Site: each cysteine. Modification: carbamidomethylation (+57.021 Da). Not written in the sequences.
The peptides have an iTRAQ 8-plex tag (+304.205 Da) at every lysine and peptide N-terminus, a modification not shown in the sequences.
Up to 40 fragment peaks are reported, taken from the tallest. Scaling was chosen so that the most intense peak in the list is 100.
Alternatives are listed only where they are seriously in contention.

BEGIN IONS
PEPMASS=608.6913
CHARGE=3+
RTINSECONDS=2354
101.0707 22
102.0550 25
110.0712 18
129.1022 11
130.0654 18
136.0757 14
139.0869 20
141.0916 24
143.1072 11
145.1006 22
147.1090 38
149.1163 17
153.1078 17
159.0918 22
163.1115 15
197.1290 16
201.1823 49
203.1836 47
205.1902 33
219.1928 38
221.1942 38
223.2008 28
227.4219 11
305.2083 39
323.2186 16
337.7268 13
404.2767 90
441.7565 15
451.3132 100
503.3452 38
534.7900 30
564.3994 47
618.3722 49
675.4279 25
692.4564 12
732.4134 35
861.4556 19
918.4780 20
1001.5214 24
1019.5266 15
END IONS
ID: VVDNEGTLQLK (99%)
PTMs: only the fixed ones; Matched intensity: 49%; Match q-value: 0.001; Order taken from the database: none
Assigned peaks: 451.3132 y1; 564.3994 y2; 692.4564 y3; 404.2767 b1; 503.3452 b2; 618.3722 b3; 732.4134 b4; 861.4556 b5; 918.4780 b6; 1019.5266 b7; 675.4279 y3-NH3; 1001.5214 b7-H2O; 101.0707 Imm-Q; 102.0550 Imm-E; 305.2083 intact tag

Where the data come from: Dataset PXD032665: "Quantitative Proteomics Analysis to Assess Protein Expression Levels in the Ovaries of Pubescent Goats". Source organism: Capra hircus. Sample conditions: strain: Anhui white goat; material: ovary; itraq mix: prepubertal and pubertal ovaries. Proteins were subjected to digestion with trypsin. Source instrument: Q Exactive HF.